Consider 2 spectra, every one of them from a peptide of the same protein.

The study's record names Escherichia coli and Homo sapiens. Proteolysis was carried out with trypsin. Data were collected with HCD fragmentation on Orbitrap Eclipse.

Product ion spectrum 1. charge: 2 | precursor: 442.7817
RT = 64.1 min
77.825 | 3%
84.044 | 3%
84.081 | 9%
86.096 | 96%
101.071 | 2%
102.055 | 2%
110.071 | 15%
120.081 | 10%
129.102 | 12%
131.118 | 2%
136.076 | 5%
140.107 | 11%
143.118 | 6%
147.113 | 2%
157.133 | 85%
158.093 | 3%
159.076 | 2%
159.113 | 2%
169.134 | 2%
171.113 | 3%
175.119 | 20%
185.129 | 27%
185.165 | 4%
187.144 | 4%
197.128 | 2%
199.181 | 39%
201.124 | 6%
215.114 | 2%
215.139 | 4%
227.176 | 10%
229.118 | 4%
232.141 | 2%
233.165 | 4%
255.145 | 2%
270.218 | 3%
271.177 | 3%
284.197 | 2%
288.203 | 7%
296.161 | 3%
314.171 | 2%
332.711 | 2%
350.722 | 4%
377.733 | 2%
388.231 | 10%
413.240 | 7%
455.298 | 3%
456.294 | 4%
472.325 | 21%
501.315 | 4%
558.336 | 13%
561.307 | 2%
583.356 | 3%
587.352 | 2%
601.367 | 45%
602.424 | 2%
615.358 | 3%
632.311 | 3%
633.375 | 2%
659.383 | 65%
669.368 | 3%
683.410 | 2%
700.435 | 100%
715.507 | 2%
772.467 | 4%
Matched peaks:
84.044 → immonium E-H2O
86.096 → immonium L/I
102.055 → immonium E
157.133 → a(2)+
158.093 → y(1)-NH3+
175.119 → y(1)+
185.129 → b(2)+
201.124 → internal-VE-CO
229.118 → internal-VE
271.177 → y(2)-NH3+
284.197 → b(3)+
288.203 → y(2)+
296.161 → internal-EK[+56.0262]-H2O
314.171 → internal-EK[+56.0262]
350.722 → y(5)++
413.240 → b(4)+
455.298 → y(3)-NH3+
472.325 → y(3)+
583.356 → y(4)-H2O+
601.367 → y(4)+
683.410 → y(5)-NH3+
700.435 → y(5)+
Proposed sequence: AIVEK[+56.0262]LR (prob. 90%)

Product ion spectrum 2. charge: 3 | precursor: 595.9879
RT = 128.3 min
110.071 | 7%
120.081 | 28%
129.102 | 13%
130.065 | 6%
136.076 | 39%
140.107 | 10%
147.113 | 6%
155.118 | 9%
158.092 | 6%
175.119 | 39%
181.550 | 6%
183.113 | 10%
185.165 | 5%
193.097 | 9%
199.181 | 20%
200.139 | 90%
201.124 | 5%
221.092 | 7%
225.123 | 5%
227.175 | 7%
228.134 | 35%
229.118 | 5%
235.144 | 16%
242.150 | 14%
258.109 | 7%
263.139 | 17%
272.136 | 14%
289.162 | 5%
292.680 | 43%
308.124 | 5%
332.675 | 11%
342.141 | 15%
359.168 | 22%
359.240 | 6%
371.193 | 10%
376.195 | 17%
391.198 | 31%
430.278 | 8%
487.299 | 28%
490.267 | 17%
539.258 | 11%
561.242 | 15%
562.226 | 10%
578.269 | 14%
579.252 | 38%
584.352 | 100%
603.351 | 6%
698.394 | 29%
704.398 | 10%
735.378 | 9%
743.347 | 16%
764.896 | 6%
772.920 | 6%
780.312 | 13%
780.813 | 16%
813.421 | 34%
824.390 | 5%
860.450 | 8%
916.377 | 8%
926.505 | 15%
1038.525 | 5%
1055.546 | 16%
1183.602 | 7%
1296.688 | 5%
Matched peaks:
136.076 → immonium Y
158.092 → y(1)-NH3+
175.119 → y(1)+
200.139 → a(2)+
201.124 → internal-LD-CO
228.134 → b(2)+
229.118 → internal-LD
235.144 → internal-YV-CO
242.150 → internal-LQ
258.109 → internal-QE
263.139 → internal-YV
292.680 → y(5)++
359.240 → y(2)+
371.193 → internal-LQE
391.198 → b(3)+
430.278 → y(3)+
487.299 → y(4)+
490.267 → b(4)+
584.352 → y(5)+
603.351 → b(5)+
698.394 → y(6)+
813.421 → y(7)+
860.450 → b(7)+
926.505 → y(8)+
1038.525 → y(9)-NH3+
1055.546 → y(9)+
1183.602 → y(10)+
1296.688 → y(11)+
Proposed sequence: NIYVLQELDNPGAK[+56.0262]R (prob. 90%)

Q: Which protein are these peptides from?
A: X-ray repair cross-complementing protein 6 (XRCC6, P12956, Homo sapiens).

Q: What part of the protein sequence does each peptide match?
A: NIYVLQELDNPGAKR (101-115), AIVEKLR (464-470).

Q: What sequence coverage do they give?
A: Sequence coverage is 4% (22 of 609 residues).